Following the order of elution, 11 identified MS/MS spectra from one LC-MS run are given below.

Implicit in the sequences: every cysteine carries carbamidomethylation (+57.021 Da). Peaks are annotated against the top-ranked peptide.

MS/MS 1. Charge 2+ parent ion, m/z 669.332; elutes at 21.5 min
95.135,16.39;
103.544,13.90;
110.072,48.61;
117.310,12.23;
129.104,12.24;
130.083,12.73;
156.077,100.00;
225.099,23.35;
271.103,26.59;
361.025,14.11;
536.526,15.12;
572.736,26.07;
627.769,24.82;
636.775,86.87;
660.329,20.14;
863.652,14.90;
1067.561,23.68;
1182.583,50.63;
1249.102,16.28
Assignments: 156.08 is y(1) +H, 271.10 is y(2) +D, 225.10 is b(2) +SH, 1067.56 is b(11), 1182.58 is b(12) +D, 660.33 is prec-H2O²⁺, 110.07 is immonium H
Likeliest peptide: SHVRGSGLTTADH [fairly confident]
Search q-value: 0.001 | Order taken from the database: S1-H2, V3-A11

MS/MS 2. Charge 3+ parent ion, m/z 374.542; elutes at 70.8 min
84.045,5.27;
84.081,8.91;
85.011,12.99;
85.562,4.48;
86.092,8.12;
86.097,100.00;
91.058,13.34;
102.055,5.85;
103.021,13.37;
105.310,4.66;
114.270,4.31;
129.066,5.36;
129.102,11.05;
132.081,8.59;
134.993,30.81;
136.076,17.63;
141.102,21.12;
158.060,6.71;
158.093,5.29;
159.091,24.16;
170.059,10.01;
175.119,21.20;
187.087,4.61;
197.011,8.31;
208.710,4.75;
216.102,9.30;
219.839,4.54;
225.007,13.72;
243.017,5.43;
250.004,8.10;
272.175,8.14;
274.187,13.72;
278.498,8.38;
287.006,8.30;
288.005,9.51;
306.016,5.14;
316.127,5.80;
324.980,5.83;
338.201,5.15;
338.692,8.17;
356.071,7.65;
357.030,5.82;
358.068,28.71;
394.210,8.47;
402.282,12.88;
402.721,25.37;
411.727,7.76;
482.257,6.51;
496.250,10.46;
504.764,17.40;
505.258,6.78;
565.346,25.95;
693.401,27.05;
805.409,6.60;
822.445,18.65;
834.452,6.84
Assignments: 175.12 is y(1) +R, 274.19 is y(2) +V, 402.28 is y(3) +K, 565.35 is y(4) +Y, 693.40 is y(5) +Q, 822.45 is y(6) +E, 411.73 is y(6)²⁺, 504.76 is y(7)²⁺ +W, 158.09 is y(1)-NH3, 338.69 is y(5)-NH3²⁺, 402.72 is y(6)-H2O²⁺, 496.25 is y(7)-NH3²⁺, 272.18 is a(2), 316.13 is internal WE, 84.05 is immonium E-H2O, 84.08 is immonium K-NH3, 86.10 is immonium L/I, 102.06 is immonium E, 136.08 is immonium Y, 159.09 is immonium W
Likeliest peptide: LWEQYKVR [confident]
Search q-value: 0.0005 | Order taken from the database: none

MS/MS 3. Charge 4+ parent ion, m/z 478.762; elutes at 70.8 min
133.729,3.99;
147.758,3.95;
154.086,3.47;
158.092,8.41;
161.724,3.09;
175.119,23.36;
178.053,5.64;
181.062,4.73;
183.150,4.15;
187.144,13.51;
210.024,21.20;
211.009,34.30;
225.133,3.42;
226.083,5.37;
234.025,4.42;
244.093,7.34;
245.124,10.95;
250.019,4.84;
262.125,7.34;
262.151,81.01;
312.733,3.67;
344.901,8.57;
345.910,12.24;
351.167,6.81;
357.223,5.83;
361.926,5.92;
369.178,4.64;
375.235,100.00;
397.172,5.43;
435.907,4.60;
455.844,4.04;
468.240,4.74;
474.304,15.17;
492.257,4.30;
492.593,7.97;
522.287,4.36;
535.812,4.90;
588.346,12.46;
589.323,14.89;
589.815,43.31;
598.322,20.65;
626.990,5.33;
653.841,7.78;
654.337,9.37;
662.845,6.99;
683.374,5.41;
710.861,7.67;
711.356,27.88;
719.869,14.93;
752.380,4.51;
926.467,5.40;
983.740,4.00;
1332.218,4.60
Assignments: 175.12 is y(1) +R, 262.15 is y(2) +S, 375.24 is y(3) +I, 474.30 is y(4) +V, 588.35 is y(5) +N, 244.09 is b(2) +QD, 598.32 is b(11)²⁺, 662.85 is b(12)²⁺ +E, 719.87 is b(13)²⁺ +N, 158.09 is y(1)-NH3, 245.12 is y(2)-NH3, 357.22 is y(3)-H2O, 226.08 is b(2)-H2O, 397.17 is b(4)-NH3, 589.32 is b(11)-H2O²⁺, 589.82 is b(11)-NH3²⁺, 653.84 is b(12)-H2O²⁺, 654.34 is b(12)-NH3²⁺, 710.86 is b(13)-H2O²⁺, 711.36 is b(13)-NH3²⁺
Likeliest peptide: QDGLVKRPSVDENVISR [fairly confident]
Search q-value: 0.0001 | Order taken from the database: Q1-D2, G3-D11

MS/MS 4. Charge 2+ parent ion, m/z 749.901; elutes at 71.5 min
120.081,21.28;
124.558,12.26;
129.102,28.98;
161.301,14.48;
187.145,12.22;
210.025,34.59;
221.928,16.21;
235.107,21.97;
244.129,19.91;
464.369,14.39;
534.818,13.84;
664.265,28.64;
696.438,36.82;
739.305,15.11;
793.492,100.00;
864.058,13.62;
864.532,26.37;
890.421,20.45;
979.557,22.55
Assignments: 696.44 is y(6), 793.49 is y(7) +P, 864.53 is y(8) +A, 979.56 is y(9) +D, 244.13 is b(3) +GVS, 129.10 is a(2), 235.11 is internal SF, 120.08 is immonium F
Likeliest peptide: GVSFEDAPPPKLNK [fairly confident]
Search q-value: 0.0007 | Order taken from the database: G1-S3, F4-E5, P9-K14

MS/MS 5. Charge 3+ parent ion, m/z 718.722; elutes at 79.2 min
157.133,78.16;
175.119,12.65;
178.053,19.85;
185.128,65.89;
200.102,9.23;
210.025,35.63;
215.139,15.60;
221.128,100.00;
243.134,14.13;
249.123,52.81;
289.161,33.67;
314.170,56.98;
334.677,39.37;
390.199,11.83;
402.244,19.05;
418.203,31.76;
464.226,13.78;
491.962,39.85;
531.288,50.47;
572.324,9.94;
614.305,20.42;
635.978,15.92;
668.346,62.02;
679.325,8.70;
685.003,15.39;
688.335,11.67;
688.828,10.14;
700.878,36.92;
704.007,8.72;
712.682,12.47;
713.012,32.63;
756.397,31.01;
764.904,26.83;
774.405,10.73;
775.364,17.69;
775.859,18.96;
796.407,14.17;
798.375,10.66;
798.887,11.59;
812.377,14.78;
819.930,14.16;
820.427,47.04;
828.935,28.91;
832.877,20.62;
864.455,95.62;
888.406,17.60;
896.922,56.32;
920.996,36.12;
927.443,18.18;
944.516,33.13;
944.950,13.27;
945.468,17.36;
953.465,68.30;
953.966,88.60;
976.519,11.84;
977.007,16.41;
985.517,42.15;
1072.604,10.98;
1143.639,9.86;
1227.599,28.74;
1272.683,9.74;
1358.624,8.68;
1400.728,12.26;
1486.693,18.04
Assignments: 175.12 is y(1) +R, 402.24 is y(3) +NL, 774.41 is y(6) +EKD, 944.52 is y(8) +GL, 1072.60 is y(9) +K, 1143.64 is y(10) +A, 572.32 is y(10)²⁺, 1272.68 is y(11) +E, 1400.73 is y(13) +GA, 700.88 is y(13)²⁺, 764.90 is y(14)²⁺ +Q, 828.94 is y(15)²⁺ +Q, 864.46 is y(16)²⁺ +A, 921.00 is y(17)²⁺ +I, 985.52 is y(18)²⁺ +E, 185.13 is b(2) +AL, 314.17 is b(3) +E, 756.40 is y(6)-H2O, 819.93 is y(15)-H2O²⁺, 820.43 is y(15)-NH3²⁺, 976.52 is y(18)-H2O²⁺, 977.01 is y(18)-NH3²⁺, 157.13 is a(2)
Likeliest peptide: ALEIAQQGAEAKGLEKDNLR [confident]
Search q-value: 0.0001 | Order taken from the database: A1-L2, G8-A9, G13-L14, E15-D17, N18-L19
Further peaks fit a co-eluting peptide: TFIKDRYTSDMQHIENR (3+), giving 249.12 is b(2), 289.16 is y(2), 418.20 is y(3), 531.29 is y(4), 668.35 is y(5), 796.41 is y(6), 927.44 is y(7), 1227.60 is b(10), 1486.69 is b(12)

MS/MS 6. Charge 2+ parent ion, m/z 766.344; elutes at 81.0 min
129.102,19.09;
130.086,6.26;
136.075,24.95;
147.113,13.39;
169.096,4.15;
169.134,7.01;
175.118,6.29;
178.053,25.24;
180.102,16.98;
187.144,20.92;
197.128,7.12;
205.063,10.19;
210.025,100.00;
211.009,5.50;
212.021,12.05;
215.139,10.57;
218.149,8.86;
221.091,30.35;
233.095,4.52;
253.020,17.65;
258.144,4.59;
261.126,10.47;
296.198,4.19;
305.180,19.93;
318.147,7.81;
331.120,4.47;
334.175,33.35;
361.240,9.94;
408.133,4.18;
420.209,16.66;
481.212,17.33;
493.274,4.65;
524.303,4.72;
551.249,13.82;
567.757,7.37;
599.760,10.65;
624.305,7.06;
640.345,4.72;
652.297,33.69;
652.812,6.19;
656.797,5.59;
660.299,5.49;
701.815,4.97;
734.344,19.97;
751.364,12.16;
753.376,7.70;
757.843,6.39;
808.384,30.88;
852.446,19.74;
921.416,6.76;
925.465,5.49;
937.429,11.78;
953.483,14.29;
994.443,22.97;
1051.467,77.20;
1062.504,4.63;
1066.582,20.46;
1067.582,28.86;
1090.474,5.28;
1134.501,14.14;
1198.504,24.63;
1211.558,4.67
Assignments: 147.11 is y(1) +K, 218.15 is y(2) +A, 305.18 is y(3) +S, 420.21 is y(4) +D, 551.25 is y(5) +M, 652.30 is y(6) +T, 751.36 is y(7) +V, 808.38 is y(8) +G, 937.43 is y(9) +E, 994.44 is y(10) +G, 1051.47 is y(11) +G, 1198.50 is y(12) +M[Oxidation], 599.76 is y(12)²⁺, 221.09 is b(2) +YG, 334.18 is b(3) +L, 481.21 is b(4) +M[Oxidation], 129.10 is y(1)-H2O, 130.09 is y(1)-NH3, 734.34 is y(7)-NH3, 1134.50 is y(12)-CH4SO, 567.76 is y(12)-CH4SO²⁺, 660.30 is b(7)-CH4SO, 205.06 is internal M[Oxidation]G, 233.10 is internal TM, 258.14 is internal GVT, 261.13 is internal LM[Oxidation], 318.15 is internal GLM[Oxidation], 136.08 is immonium Y
Likeliest peptide: YGLM[Oxidation]GGEGVTMDSAK [confident]
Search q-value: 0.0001 | Order taken from the database: Y1-G2

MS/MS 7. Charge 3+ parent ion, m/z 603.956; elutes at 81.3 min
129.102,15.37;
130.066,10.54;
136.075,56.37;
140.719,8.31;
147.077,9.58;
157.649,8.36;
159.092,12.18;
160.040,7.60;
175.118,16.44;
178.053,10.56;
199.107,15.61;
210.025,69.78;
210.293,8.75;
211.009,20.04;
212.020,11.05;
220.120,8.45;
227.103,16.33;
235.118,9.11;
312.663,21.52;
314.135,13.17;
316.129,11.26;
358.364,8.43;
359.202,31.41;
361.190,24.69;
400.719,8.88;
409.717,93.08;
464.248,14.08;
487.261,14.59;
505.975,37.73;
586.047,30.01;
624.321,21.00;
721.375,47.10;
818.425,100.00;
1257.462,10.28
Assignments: 175.12 is y(1) +R, 359.20 is y(3) +PS, 487.26 is y(4) +Q, 624.32 is y(5) +H, 312.66 is y(5)²⁺, 721.38 is y(6) +P, 361.19 is y(6)²⁺, 818.43 is y(7) +P, 409.72 is y(7)²⁺, 199.11 is internal PE-CO, 227.10 is internal PE, 235.12 is internal PH, 314.14 is internal PES, 316.13 is internal WE, 136.08 is immonium Y, 159.09 is immonium W
Likeliest peptide: YPESWETVPPHQPSR [fairly confident]
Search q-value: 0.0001 | Order taken from the database: Y1-V8, P13-S14

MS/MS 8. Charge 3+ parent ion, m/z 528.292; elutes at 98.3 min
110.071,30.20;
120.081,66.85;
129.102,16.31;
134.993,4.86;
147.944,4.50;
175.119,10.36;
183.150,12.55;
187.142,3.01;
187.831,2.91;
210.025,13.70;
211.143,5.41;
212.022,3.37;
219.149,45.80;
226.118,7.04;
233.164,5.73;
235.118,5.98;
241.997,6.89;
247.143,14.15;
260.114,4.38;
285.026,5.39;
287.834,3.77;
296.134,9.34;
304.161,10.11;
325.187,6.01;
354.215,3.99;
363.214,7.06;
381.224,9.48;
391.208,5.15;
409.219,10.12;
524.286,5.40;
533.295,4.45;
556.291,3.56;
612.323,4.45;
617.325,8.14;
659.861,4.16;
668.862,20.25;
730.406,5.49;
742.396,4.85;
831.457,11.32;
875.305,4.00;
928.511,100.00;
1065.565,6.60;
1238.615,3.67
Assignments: 175.12 is y(1) +R, 304.16 is y(2) +E, 617.33 is y(5) +ALE, 730.41 is y(6) +L, 831.46 is y(7) +T, 928.51 is y(8) +P, 1065.57 is y(9) +H, 533.30 is y(9)²⁺, 612.32 is y(11)²⁺ +GT, 668.86 is y(12)²⁺ +L, 742.40 is y(13)²⁺ +F, 247.14 is b(2) +VF, 524.29 is y(9)-H2O²⁺, 659.86 is y(12)-H2O²⁺, 219.15 is a(2), 235.12 is internal HP, 296.13 is internal GTH, 409.22 is internal LGTH, 110.07 is immonium H, 120.08 is immonium F
Likeliest peptide: VFLGTHPTLALEER [confident]
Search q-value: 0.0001 | Order taken from the database: G4-T5, A10-E12

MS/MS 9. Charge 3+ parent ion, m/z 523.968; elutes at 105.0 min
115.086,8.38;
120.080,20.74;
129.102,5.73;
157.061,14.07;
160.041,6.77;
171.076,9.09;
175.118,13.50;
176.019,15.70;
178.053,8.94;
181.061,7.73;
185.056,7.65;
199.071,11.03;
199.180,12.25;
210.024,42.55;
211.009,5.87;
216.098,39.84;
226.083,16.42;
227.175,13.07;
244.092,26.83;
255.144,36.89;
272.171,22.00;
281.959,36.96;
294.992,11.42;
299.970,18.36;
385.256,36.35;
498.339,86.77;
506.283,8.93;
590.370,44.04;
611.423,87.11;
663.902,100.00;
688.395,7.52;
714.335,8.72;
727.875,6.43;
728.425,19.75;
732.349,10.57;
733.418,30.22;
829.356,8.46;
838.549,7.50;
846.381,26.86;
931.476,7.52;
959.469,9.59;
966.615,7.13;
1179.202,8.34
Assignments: 175.12 is y(1) +R, 272.17 is y(2) +P, 385.26 is y(3) +L, 498.34 is y(4) +L, 611.42 is y(5) +L, 838.55 is y(7) +NI, 966.62 is y(8) +Q, 590.37 is y(10)²⁺ +GR, 663.90 is y(11)²⁺ +F, 728.43 is y(12)²⁺ +E, 244.09 is b(2) +NE, 732.35 is b(6), 846.38 is b(7) +N, 959.47 is b(8) +I, 255.14 is y(2)-NH3, 226.08 is b(2)-H2O, 714.34 is b(6)-H2O, 829.36 is b(7)-NH3, 216.10 is a(2), 931.48 is a(8), 199.18 is internal IL-CO, 227.18 is internal IL, 120.08 is immonium F
Likeliest peptide: NEFGRQNILLLPR [confident]
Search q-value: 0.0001 | Order taken from the database: G4-R5

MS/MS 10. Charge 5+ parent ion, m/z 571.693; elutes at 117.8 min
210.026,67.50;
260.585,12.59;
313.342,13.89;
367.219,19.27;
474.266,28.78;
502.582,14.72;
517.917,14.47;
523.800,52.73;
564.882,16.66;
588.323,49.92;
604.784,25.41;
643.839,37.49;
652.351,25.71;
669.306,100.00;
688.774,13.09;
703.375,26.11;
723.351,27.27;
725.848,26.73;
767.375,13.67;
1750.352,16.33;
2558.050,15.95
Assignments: 367.22 is y(6)²⁺, 474.27 is y(8)²⁺ +VD, 523.80 is y(9)²⁺ +V, 588.32 is y(10)²⁺ +E, 652.35 is y(11)²⁺ +Q, 723.35 is b(6), 604.78 is b(11)²⁺, 669.31 is b(12)²⁺ +E, 725.85 is b(13)²⁺ +L, 517.92 is b(14)³⁺ +T, 643.84 is y(11)-NH3²⁺
Likeliest peptide: NTVRDHPTTGEELTQEVVDTIRTSR [fairly confident]
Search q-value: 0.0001 | Order taken from the database: N1-H6, P7-E11, V18-D19, T20-R25

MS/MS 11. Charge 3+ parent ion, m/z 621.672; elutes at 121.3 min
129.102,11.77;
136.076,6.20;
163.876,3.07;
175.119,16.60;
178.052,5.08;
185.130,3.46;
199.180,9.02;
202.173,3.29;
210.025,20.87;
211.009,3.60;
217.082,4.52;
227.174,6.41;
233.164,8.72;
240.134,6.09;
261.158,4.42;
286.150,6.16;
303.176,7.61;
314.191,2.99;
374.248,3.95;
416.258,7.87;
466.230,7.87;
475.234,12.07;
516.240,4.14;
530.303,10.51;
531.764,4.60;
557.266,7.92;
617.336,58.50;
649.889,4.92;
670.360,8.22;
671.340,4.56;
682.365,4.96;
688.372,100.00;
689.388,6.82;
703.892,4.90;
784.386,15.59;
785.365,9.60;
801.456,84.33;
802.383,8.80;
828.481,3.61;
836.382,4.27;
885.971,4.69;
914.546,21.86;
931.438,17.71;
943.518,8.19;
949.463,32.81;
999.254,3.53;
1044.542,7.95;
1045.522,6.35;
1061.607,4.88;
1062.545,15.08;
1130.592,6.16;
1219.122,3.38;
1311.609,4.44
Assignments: 175.12 is y(1) +R, 303.18 is y(2) +Q, 416.26 is y(3) +L, 530.30 is y(4) +N, 617.34 is y(5) +S, 688.37 is y(6) +A, 801.46 is y(7) +I, 914.55 is y(8) +I, 1061.61 is y(9) +F, 949.46 is b(8), 475.23 is b(8)²⁺, 1062.55 is b(9) +I, 286.15 is y(2)-NH3, 670.36 is y(6)-H2O, 671.34 is y(6)-NH3, 240.13 is b(2)-NH3, 784.39 is b(7)-H2O, 785.37 is b(7)-NH3, 466.23 is b(8)-H2O²⁺, 1044.54 is b(9)-H2O, 1045.52 is b(9)-NH3, 185.13 is internal IA, 199.18 is internal II-CO, 217.08 is internal ES, 227.17 is internal II, 233.16 is internal LF-CO, 261.16 is internal LF
Likeliest peptide: QKESSELFIIASNLQR [confident]
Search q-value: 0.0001 | Order taken from the database: Q1-L7

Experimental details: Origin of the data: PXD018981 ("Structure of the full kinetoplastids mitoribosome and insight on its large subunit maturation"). Organisms in this study: Leishmania tarentolae and Trypanosoma cruzi cruzi. Cleaved with trypsin. For these measurements the instrument was Q Exactive.